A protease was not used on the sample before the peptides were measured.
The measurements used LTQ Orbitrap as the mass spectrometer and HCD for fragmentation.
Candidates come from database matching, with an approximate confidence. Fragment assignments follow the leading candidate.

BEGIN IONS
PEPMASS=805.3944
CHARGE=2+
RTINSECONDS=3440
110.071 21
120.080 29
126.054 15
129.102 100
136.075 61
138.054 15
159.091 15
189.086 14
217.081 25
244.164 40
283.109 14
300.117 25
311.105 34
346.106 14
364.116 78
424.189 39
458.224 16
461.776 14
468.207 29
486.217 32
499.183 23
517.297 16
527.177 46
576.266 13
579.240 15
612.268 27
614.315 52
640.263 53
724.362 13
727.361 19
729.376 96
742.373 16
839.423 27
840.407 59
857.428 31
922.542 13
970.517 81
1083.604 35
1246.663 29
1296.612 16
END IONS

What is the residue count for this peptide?
14 residues in total.

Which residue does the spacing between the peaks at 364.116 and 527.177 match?
A gap of 163.061 fits tyrosine (Y), residue mass 163.063.

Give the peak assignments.
244.16 is y2 +KP; 517.30 is y5 +SSV; 729.38 is y7 +PD; 857.43 is y8 +Q; 970.52 is y9 +I; 1083.60 is y10 +L; 1246.66 is y11 +Y; 217.08 is b2 +SE; 364.12 is b3 +M[+15.9949]; 527.18 is b4 +Y; 640.26 is b5 +L; 614.32 is y6-H2O; 839.42 is y8-H2O; 840.41 is y8-NH3; 300.12 is b3-CH4SO; 346.11 is b3-H2O; 576.27 is b5-CH4SO; 189.09 is a2; 499.18 is a4; 612.27 is a5; 283.11 is int M[+15.9949]Y-CO; 311.11 is int M[+15.9949]Y; 424.19 is int M[+15.9949]YL; 486.22 is int PDSSV; 136.08 is imm(Y)

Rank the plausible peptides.
1. SEM[+15.9949]YLIQPDSSVKP, very strong

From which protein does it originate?
Fibrinogen beta chain (FGB, P02675), residues 252 to 265.